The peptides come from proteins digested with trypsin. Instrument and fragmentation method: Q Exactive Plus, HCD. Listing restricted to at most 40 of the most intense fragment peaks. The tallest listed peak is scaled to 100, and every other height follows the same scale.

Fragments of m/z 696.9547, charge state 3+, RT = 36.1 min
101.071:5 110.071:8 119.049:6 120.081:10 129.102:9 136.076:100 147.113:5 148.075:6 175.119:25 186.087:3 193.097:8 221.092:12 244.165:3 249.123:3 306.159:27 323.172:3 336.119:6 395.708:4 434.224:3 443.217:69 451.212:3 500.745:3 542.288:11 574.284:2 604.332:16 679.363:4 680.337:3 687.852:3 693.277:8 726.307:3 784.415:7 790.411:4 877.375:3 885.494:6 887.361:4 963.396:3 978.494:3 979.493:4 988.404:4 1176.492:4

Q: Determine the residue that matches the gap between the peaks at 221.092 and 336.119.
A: The distance between the peaks is 115.027, which fits the residue mass of aspartate (D), 115.027.

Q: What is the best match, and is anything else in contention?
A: YGDGGSTFQSTTGHC[Trioxidation]VHMR
Confidence in the match: 0.90

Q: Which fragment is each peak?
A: 175.119: y1+ +R; 306.159: y2+ +M; 443.217: y3+ +H; 542.288: y4+ +V; 693.277: y5+ +C[Trioxidation]; 887.361: y7+ +GH; 988.404: y8+ +T; 1176.492: y10+ +ST; 726.307: y12++ +FQ; 877.375: y16++; 963.396: y18++ +GD; 221.092: b2+ +YG; 336.119: b3+ +D; 193.097: a2+; 249.123: internal-TF; 101.071: imm. Q; 110.071: imm. H; 120.081: imm. F; 136.076: imm. Y

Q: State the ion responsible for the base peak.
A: m/z 136.076 = imm. Y; the immonium ion of tyrosine.